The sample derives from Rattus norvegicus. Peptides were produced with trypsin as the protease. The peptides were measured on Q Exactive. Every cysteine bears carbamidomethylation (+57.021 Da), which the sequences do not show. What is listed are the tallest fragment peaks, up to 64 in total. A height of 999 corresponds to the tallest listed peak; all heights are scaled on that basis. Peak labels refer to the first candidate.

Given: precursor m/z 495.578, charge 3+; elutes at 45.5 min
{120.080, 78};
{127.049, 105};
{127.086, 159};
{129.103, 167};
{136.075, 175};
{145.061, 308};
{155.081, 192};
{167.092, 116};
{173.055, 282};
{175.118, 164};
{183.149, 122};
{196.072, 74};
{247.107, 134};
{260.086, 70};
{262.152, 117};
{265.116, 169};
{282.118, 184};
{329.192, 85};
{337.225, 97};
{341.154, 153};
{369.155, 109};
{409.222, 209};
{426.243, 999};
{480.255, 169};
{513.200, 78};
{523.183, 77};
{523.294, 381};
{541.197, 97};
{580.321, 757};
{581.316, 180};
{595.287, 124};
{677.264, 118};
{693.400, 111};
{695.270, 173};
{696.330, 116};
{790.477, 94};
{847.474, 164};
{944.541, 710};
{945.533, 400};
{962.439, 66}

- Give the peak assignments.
  175.118 y1 +R, 329.192 y3 +GP, 426.243 y4 +P, 523.294 y5 +P, 262.152 y5²⁺, 580.321 y6 +G, 693.400 y7 +I, 847.474 y9 +GP, 173.055 b2 +DG, 260.086 b3 +S, 541.197 b6 +SGH, 695.270 b8 +PG, 409.222 y4-NH3, 523.183 b6-H2O, 677.264 b8-H2O, 145.061 a2, 513.200 a6, 127.086 internal PG-CO, 155.081 internal PG, 282.118 internal SGH

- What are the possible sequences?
  DGSSGHPGPIGPPGPR
Confidence: secure

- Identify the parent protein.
  Collagen alpha-1(III) chain (Col3a1, P13941), residues 1150 to 1165.

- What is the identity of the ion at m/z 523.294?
  The m/z 523.294 peak is y5, meaning the last 5 residues (PPGPR), charge 1+.

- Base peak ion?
  The ion y4 gives the peak at m/z 426.243; it corresponds to the last 4 residues (PGPR), charge 1+.